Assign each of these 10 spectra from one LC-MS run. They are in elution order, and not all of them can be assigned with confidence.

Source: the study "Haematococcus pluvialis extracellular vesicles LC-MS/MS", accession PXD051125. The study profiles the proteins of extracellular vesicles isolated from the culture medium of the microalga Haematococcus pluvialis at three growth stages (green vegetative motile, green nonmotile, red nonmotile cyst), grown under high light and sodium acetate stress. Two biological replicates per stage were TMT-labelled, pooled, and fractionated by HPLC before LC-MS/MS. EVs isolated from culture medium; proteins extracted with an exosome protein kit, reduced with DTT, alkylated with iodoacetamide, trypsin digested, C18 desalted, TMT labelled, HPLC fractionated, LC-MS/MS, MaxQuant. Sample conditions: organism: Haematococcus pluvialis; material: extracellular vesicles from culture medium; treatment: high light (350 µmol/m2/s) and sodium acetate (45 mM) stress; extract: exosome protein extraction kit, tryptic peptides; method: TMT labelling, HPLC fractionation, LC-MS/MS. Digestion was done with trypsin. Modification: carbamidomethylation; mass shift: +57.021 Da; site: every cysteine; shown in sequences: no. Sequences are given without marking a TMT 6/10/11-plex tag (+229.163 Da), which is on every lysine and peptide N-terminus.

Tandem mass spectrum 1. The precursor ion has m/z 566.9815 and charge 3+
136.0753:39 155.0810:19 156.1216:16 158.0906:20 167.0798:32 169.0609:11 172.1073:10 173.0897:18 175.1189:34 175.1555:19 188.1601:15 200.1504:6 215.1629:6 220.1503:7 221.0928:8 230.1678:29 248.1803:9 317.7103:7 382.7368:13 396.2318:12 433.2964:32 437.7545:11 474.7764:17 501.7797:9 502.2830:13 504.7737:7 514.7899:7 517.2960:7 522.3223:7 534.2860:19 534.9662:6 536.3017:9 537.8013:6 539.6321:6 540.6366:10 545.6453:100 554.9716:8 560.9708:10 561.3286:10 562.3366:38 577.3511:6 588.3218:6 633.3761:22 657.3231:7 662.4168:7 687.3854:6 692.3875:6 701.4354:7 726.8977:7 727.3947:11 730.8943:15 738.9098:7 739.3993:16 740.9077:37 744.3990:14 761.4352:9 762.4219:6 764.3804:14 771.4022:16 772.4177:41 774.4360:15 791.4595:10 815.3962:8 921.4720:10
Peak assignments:
- 433.2964: y2
- 562.3366: y3
- 633.3761: y4
- 761.4352: y5
- 662.4168: b3
- 791.4595: b4
- 396.2318: b4 2+
- 744.3990: y5-NH3
- 774.4360: b4-NH3
- 921.4720: b5-NH3
- 545.6453: precursor-CH4SO 3+
- 560.9708: precursor-H2O 3+
- 136.0753: immonium Y
- 230.1678: whole tag
Candidate peptides: {"RLYEM[+15.9949]QAEGK": "90%"}
Observed mass: 1697.923 Da

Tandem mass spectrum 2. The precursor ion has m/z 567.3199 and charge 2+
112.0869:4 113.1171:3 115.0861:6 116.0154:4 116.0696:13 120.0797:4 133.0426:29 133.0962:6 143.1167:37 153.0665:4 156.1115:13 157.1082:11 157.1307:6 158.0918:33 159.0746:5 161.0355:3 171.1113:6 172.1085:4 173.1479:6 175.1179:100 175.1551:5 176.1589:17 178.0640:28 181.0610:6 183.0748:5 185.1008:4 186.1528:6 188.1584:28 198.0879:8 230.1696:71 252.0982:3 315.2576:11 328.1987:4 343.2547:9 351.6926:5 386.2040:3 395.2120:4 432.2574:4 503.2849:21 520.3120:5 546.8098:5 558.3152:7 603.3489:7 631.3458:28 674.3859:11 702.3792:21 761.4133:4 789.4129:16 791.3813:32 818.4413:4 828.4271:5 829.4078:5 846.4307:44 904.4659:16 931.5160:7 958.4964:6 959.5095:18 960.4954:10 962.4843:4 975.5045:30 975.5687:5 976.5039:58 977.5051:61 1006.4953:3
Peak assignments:
- 175.1179: y1
- 432.2574: y4
- 791.3813: y7
- 343.2547: b1
- 503.2849: b2
- 631.3458: b3
- 702.3792: b4
- 789.4129: b5
- 846.4307: b6
- 959.5095: b7
- 157.1082: y1-H2O
- 158.0918: y1-NH3
- 328.1987: y3-NH3
- 828.4271: b6-H2O
- 829.4078: b6-NH3
- 315.2576: a1
- 603.3489: a3
- 674.3859: a4
- 761.4133: a5
- 818.4413: a6
- 931.5160: a7
- 558.3152: precursor-H2O 2+
- 112.0869: immonium R-NH3
- 133.0426: immonium C(cam)
- 230.1696: whole tag
Candidate peptides: {"LCQASGIR": "90%"}
Observed mass: 1132.625 Da

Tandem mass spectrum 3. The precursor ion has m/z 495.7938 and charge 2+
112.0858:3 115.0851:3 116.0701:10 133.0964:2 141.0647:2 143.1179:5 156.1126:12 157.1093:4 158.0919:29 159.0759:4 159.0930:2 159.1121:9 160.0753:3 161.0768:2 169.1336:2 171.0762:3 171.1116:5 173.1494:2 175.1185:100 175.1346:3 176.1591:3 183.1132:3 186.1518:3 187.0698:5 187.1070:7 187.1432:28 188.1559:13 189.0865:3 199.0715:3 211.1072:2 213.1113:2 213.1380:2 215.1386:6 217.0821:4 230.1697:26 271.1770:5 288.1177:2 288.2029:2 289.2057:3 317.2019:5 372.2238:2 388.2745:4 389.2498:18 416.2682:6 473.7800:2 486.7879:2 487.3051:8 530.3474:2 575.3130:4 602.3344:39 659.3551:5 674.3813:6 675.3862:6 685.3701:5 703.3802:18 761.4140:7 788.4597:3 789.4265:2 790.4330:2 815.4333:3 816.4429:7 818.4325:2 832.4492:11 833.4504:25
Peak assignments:
- 175.1185: y1
- 288.2029: y2
- 389.2498: y3
- 575.3130: y5
- 674.3813: y6
- 317.2019: b1
- 416.2682: b2
- 487.3051: b3
- 602.3344: b4
- 703.3802: b5
- 157.1093: y1-H2O
- 158.0919: y1-NH3
- 271.1770: y2-NH3
- 372.2238: y3-NH3
- 685.3701: b5-H2O
- 289.2057: a1
- 388.2745: a2
- 675.3862: a5
- 486.7879: precursor-H2O 2+
- 143.1179: int. VA-CO
- 159.0759: int. AD-CO
- 171.1116: int. VA
- 187.0698: int. AD
- 187.1432: int. TL-CO
- 189.0865: int. DT-CO
- 199.0715: int. DT-H2O
- 215.1386: int. TL
- 217.0821: int. DT
- 288.1177: int. ADT
- 112.0858: immonium R-NH3
- 230.1697: whole tag
- 159.0930: y1-NH3 M+1
Candidate peptides: {"SVADTLR": "85%", "other": "15%"}
Observed mass: 989.573 Da

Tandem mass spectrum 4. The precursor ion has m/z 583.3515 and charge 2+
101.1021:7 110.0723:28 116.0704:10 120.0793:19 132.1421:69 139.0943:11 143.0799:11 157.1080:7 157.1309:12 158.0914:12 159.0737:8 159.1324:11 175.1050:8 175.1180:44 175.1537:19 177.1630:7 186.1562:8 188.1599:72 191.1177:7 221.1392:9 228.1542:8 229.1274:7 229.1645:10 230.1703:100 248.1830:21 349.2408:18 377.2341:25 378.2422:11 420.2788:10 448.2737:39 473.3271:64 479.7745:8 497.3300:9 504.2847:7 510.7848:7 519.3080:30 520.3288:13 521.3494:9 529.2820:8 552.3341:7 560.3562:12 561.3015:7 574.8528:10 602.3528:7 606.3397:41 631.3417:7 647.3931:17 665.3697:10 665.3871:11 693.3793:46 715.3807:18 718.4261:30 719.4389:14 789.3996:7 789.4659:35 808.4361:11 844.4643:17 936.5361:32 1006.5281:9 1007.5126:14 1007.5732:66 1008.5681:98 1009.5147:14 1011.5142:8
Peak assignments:
- 473.3271: y2
- 560.3562: y3
- 647.3931: y4
- 718.4261: y5
- 789.4659: y6
- 377.2341: b1
- 448.2737: b2
- 519.3080: b3
- 606.3397: b4
- 693.3793: b5
- 349.2408: a1
- 420.2788: a2
- 120.0793: immonium F
- 230.1703: whole tag
Candidate peptides: {"FAASSPK": "55%", "other": "45%"}
Observed mass: 1164.688 Da

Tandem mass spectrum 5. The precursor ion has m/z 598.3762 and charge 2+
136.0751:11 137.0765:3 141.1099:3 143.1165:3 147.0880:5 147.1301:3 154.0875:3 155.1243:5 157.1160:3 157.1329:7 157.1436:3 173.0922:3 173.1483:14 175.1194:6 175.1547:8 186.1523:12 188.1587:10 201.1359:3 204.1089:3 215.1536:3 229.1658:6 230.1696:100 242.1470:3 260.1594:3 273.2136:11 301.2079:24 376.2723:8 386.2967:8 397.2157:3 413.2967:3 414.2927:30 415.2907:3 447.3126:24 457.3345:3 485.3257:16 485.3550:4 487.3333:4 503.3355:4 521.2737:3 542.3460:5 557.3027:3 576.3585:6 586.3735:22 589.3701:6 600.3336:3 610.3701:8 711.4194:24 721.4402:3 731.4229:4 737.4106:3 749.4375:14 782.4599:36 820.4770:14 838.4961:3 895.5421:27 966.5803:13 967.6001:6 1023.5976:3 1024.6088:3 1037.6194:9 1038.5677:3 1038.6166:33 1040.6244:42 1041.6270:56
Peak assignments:
- 376.2723: y1
- 447.3126: y2
- 610.3701: y3
- 711.4194: y4
- 782.4599: y5
- 895.5421: y6
- 301.2079: b1
- 414.2927: b2
- 485.3257: b3
- 586.3735: b4
- 749.4375: b5
- 820.4770: b6
- 731.4229: b5-H2O
- 273.2136: a1
- 386.2967: a2
- 457.3345: a3
- 721.4402: a5
- 589.3701: precursor-H2O 2+
- 173.0922: int. AT
- 136.0751: immonium Y
- 230.1696: whole tag
- 137.0765: immonium Y M+1
Candidate peptides: {"ALATYAK": "90%"}
Observed mass: 1194.738 Da

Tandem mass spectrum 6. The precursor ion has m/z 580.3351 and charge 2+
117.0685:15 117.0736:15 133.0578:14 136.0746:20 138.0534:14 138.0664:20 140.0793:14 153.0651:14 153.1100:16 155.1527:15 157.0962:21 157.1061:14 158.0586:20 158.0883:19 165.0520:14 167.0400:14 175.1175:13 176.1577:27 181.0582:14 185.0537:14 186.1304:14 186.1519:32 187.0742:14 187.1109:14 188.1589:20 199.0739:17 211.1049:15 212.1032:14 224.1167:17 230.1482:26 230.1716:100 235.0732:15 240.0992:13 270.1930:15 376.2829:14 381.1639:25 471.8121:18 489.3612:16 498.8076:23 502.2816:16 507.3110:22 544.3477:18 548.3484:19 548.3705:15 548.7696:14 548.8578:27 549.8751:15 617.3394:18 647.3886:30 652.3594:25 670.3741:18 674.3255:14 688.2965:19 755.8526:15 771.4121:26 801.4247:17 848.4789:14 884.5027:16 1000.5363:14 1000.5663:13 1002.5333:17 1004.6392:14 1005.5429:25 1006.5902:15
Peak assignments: -
Candidate peptides: not identified
Observed mass: 1158.656 Da

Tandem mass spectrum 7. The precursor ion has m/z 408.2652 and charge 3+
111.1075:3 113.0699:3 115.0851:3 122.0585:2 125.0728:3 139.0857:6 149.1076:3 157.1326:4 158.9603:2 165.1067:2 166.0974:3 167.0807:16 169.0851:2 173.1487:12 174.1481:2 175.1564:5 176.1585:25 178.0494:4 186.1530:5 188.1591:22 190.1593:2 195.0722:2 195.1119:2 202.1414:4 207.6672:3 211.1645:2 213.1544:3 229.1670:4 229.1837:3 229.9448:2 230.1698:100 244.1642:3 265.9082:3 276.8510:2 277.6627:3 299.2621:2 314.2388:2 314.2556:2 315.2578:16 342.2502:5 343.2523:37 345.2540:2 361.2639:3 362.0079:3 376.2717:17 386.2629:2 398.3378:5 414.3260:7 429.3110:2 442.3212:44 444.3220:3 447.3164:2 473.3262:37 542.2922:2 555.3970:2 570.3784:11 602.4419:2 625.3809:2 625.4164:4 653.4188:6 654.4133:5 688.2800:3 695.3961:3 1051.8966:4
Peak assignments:
- 376.2717: y1
- 473.3262: y2
- 570.3784: y3
- 343.2523: b1
- 442.3212: b2
- 653.4188: b4
- 315.2578: a1
- 414.3260: a2
- 625.4164: a4
- 230.1698: whole tag
Candidate peptides: {"IVPNPPK": "60%", "other": "40%"}
Observed mass: 1221.774 Da

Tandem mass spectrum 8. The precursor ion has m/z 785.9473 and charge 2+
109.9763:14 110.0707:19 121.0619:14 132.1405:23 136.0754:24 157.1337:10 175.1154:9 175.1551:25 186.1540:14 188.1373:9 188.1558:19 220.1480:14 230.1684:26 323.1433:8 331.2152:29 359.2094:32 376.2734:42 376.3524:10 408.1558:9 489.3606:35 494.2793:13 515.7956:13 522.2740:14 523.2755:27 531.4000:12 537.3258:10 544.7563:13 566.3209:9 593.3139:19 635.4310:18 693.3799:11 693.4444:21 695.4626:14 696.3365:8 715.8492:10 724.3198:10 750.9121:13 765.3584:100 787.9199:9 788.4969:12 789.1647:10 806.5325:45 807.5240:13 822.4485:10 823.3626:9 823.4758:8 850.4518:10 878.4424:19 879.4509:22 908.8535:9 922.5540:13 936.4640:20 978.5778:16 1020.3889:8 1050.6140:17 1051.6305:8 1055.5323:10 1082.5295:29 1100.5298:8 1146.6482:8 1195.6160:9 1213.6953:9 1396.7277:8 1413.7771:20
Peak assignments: -
Candidate peptides: no peptide assigned
Observed mass: 1569.880 Da

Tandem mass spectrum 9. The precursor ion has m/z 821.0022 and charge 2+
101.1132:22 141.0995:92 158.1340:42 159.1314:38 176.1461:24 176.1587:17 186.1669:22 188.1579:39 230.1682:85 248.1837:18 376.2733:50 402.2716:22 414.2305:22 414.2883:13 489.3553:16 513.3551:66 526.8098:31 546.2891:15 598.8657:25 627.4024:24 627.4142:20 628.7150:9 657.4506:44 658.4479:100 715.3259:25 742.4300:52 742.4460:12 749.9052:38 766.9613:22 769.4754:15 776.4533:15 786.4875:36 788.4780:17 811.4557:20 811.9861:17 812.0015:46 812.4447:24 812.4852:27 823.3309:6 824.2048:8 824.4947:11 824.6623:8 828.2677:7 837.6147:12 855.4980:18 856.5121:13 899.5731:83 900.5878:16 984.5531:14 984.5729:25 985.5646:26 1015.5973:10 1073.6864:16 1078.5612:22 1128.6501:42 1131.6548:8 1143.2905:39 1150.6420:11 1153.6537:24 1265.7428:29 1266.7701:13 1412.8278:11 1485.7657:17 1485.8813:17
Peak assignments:
- 376.2733: y1
- 489.3553: y2
- 657.4506: y4
- 786.4875: y5
- 899.5731: y6
- 1128.6501: y8
- 414.2883: b2
- 513.3551: b3
- 627.4024: b4
- 742.4300: b5
- 855.4980: b6
- 984.5531: b7
- 1265.7428: b10
- 769.4754: y5-NH3
- 812.0015: precursor-H2O 2+
- 812.4852: precursor-NH3 2+
- 230.1682: whole tag
Candidate peptides: {"ALVNDIEPALK": "95%"}
Observed mass: 1639.990 Da

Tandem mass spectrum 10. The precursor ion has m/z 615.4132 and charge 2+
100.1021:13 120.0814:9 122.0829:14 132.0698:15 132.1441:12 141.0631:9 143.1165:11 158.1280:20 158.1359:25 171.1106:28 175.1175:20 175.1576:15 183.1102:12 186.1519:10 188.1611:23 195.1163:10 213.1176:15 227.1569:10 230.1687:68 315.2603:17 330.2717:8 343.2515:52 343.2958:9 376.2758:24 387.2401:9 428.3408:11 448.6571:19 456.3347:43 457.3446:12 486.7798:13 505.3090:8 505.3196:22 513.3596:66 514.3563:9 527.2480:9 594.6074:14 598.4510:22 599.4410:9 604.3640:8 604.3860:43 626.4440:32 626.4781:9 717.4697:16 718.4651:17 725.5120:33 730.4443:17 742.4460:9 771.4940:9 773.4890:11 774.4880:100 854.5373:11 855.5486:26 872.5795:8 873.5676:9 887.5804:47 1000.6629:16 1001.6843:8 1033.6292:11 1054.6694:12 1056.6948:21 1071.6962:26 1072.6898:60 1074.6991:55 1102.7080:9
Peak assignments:
- 376.2758: y1
- 505.3196: y2
- 604.3860: y3
- 717.4697: y4
- 774.4880: y5
- 887.5804: y6
- 343.2515: b1
- 456.3347: b2
- 513.3596: b3
- 626.4440: b4
- 725.5120: b5
- 315.2603: a1
- 428.3408: a2
- 598.4510: a4
- 230.1687: whole tag
Candidate peptides: {"LLGLVEK": "90%"}
Observed mass: 1228.812 Da